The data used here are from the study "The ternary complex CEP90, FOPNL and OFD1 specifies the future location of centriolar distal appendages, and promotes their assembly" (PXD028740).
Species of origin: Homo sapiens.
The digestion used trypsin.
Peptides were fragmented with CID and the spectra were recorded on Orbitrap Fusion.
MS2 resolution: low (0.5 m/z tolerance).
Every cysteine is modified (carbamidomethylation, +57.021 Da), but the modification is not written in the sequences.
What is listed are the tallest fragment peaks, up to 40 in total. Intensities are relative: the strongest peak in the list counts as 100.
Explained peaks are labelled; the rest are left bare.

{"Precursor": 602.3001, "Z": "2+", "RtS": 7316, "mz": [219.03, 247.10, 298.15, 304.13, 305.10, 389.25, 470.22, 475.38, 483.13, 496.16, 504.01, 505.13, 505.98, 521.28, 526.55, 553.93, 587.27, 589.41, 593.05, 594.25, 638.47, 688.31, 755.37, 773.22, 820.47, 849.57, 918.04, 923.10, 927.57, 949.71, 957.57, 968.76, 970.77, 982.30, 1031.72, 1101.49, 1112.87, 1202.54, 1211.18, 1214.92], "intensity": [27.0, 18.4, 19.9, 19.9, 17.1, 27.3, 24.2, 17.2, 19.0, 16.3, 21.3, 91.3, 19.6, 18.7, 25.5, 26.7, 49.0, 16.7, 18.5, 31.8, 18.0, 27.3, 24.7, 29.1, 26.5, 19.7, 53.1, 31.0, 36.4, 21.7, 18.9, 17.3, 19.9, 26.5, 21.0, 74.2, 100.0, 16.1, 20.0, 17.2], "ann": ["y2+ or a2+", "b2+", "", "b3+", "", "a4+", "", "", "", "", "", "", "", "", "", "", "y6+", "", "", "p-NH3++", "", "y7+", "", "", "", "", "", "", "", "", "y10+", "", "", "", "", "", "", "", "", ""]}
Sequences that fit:
- DMGLVTPEAASL	uncertain, 45%
- another sequence or form	uncertain, 55%